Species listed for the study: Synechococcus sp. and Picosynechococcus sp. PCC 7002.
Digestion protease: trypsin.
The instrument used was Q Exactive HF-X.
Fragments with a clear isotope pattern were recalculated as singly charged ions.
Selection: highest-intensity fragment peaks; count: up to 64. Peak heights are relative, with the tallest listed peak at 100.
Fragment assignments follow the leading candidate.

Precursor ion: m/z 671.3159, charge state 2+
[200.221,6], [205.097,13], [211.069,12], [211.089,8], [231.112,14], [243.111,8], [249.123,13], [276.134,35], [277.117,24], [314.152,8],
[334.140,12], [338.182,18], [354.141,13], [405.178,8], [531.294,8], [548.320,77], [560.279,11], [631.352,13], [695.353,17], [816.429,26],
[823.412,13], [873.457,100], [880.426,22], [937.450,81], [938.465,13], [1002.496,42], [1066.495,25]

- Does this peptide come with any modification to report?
  Yes, the peptide carries oxidation on M8.

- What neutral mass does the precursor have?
  In daltons, 1340.617, from (m/z − 1.00728) × 2.

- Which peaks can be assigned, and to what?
  205.10 [int(GF)]; 249.12 [int(FE-CO)]; 276.13 [b3+]; 277.12 [int(FE)]; 334.14 [int(GFE)]; 338.18 [y2+]; 405.18 [b4+]; 531.29 [y4-NH3+]; 548.32 [y4+]; 631.35 [y5-CH4SO+]; 695.35 [y5+]; 823.41 [y6+]; 873.46 [y8-CH4SO+]; 880.43 [y7+]; 937.45 [y8+]; 1002.50 [y9-CH4SO+]; 1066.50 [y9+]

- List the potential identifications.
  AGFEGGQM(+15.99)PLYR (confident, 99%)

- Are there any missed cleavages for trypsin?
  Missed sites: 0.

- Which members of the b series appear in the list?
  b3 and b4.

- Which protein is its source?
  Large ribosomal subunit protein uL15 (rplO, B1XJJ0, Picosynechococcus sp.), residues 48 to 59.

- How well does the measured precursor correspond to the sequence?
  From the calculated m/z, 671.3164, an error of -0.8 ppm follows.